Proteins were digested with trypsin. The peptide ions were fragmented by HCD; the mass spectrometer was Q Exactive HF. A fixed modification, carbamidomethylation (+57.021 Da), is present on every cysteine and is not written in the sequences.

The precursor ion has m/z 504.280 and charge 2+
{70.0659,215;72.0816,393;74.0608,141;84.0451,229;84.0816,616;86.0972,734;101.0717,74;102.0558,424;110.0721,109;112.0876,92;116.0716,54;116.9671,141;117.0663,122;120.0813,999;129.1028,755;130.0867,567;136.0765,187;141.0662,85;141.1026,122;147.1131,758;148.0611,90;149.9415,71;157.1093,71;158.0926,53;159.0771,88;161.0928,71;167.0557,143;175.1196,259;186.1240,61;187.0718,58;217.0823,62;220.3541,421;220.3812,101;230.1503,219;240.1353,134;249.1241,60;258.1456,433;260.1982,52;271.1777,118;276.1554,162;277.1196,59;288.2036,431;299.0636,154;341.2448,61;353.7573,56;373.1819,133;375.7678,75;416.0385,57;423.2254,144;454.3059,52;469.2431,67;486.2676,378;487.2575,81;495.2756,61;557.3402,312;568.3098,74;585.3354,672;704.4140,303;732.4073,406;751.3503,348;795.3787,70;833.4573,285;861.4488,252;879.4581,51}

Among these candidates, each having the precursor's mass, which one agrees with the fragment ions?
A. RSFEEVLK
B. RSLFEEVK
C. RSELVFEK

RSELVFEK, listed as C. The counts of b and y ions that match are 3 for A, 2 for B and 8 for C.

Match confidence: 0.99
Peaks accounted for: 72.08 is imm. V | 84.05 is imm. E-H2O | 84.08 is imm. K-NH3 | 86.10 is imm. L/I | 102.06 is imm. E | 112.09 is imm. R-NH3 | 120.08 is imm. F | 129.10 is y1-H2O | 130.09 is y1-NH3 | 147.11 is y1 | 217.08 is int SE | 249.12 is int FE-CO | 258.15 is y2-H2O | 276.16 is y2 | 277.12 is int FE | 373.18 is b3 | 423.23 is y3 | 469.24 is b4-NH3 | 486.27 is b4 | 495.28 is p-H2O^2 | 557.34 is a5 | 568.31 is b5-NH3 | 585.34 is b5 | 704.41 is a6 | 732.41 is b6 | 833.46 is a7 | 861.45 is b7